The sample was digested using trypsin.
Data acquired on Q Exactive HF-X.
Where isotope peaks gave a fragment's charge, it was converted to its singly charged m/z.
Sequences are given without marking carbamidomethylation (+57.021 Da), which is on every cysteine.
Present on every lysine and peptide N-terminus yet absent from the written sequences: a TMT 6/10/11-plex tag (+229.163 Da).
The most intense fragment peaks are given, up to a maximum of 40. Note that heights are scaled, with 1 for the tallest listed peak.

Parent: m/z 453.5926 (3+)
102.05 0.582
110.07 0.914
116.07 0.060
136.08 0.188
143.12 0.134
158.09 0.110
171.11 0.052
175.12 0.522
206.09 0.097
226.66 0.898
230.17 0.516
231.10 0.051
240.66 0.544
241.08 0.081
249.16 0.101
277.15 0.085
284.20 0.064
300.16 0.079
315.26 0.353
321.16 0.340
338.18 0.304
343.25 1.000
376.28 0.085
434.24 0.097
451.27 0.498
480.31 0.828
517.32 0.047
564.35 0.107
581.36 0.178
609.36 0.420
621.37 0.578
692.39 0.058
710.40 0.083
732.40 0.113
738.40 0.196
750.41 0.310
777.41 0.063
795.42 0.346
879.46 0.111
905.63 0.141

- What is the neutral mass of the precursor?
  Mass (neutral) 1357.756 Da, computed as (m/z − 1.00728) × 3.

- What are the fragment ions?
  b1 343.25; H immonium 110.07; b2 480.31; E immonium 102.05; y5 621.37; b2^2 240.66; y1 175.12; whole tag 230.17; y3 451.27; b3 609.36; a1 315.26; b5 795.42; y2-NH3 321.16; y6 750.41; y2 338.18; b4 738.40; Y immonium 136.08; a3 581.36; int. GI-CO 143.12; y6-H2O 732.40; y7 879.46; y1-NH3 158.09; y4 564.35; y3-NH3 434.24; a4 710.40; int. EGI 300.16; int. GII 284.20; b5-H2O 777.41; int. GI 171.11

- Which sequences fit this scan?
  LHEEGIIYR (prob. 99%)

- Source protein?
  Valine--tRNA ligase (VARS1, P26640), residues 462 to 470.